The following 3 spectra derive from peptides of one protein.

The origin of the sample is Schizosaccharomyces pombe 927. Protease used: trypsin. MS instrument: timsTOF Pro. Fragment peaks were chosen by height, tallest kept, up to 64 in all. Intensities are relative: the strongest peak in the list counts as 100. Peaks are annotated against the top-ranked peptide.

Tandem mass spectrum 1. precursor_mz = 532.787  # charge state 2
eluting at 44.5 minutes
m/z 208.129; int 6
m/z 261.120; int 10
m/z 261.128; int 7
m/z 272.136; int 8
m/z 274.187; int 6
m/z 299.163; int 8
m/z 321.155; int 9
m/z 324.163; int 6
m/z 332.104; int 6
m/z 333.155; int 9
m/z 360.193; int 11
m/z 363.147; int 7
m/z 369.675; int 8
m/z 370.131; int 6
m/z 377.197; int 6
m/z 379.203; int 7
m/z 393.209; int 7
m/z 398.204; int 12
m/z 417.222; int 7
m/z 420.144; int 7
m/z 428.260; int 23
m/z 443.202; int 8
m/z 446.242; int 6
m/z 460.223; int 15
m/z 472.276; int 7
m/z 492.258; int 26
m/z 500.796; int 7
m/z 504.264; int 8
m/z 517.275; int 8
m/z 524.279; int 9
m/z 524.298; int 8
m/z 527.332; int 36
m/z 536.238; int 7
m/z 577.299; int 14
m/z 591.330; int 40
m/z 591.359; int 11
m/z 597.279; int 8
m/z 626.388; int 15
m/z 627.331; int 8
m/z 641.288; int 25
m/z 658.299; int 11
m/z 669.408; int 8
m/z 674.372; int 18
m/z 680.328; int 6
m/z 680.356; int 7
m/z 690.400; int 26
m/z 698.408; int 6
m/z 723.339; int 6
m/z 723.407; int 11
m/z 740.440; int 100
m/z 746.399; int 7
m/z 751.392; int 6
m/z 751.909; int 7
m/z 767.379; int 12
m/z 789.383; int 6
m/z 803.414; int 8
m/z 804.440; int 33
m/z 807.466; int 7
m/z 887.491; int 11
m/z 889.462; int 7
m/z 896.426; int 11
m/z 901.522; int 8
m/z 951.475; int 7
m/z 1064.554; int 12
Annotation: 492.258 is y4, 591.330 is y5, 690.400 is y6, 804.440 is y7, 951.475 is y8, 261.128 is b2, 428.260 is y4-CH4SO, 527.332 is y5-CH4SO, 740.440 is y7-CH4SO, 1064.554 is precursor
Proposed sequence: IM[+15.9949]NVVIM[+15.9949]GR
Estimated confidence: confident, 99%

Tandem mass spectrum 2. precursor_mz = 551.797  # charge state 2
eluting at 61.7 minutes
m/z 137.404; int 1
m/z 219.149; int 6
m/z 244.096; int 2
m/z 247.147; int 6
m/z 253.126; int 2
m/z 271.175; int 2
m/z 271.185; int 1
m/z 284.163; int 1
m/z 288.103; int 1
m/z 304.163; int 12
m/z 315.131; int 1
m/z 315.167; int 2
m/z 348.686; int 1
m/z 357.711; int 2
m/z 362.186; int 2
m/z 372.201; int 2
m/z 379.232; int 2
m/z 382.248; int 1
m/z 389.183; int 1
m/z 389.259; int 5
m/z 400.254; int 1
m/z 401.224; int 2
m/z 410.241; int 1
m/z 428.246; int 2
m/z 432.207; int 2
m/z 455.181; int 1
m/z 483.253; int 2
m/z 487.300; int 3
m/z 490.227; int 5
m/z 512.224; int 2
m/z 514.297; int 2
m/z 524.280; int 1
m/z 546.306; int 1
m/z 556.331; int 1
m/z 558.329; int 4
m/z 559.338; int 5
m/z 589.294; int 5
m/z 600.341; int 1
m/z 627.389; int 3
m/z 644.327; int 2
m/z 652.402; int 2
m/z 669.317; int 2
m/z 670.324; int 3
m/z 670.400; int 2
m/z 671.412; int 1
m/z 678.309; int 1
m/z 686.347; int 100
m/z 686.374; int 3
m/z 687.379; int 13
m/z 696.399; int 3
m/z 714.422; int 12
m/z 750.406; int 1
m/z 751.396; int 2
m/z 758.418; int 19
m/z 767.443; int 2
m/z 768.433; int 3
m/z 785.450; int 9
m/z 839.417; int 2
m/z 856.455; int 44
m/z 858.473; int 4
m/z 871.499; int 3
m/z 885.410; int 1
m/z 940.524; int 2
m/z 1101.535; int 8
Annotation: 490.227 is y4, 589.294 is y5, 686.347 is y6, 856.455 is y8, 247.147 is b2, 304.163 is b3, 514.297 is b5, 669.317 is y6-NH3, 839.417 is y8-NH3, 219.149 is a2
Proposed sequence: FVGIPVEEGR
Estimated confidence: confident, 99%

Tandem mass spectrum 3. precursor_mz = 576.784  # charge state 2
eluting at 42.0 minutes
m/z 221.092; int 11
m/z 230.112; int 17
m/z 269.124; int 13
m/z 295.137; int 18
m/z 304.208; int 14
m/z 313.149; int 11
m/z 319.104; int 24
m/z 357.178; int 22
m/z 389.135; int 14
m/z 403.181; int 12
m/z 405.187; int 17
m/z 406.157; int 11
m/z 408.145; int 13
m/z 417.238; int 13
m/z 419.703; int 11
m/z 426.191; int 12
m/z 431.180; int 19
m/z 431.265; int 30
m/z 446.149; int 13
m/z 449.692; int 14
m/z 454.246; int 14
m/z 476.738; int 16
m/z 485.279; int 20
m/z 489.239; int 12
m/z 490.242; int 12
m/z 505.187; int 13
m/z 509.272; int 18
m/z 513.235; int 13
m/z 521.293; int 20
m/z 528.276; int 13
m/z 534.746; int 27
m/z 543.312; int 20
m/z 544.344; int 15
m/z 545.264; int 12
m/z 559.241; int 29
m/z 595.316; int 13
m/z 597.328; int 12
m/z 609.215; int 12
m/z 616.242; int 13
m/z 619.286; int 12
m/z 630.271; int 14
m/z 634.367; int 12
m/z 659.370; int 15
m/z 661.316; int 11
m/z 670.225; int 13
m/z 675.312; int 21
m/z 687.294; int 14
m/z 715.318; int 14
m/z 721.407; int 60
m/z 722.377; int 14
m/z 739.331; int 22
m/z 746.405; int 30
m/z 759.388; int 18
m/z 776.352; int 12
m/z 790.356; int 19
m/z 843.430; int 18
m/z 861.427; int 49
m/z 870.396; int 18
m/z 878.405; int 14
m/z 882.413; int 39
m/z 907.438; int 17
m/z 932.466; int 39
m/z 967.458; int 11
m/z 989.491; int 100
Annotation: 431.265 is y4, 544.344 is y5, 659.370 is y6, 746.405 is y7, 861.427 is y8, 932.466 is y9, 989.491 is y10, 221.092 is b2, 609.215 is b6, 843.430 is y8-H2O, 357.178 is internal DIQ, 431.180 is internal DSDI
Proposed sequence: YGADSDIQVGK
Estimated confidence: confident, 99%

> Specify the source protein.
Dihydrofolate reductase (dfr1, P36591).

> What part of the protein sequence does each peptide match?
IMNVVIMGR (284-292), YGADSDIQVGK (350-360), FVGIPVEEGR (418-427).

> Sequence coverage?
7% of the sequence (30 out of 461 residues).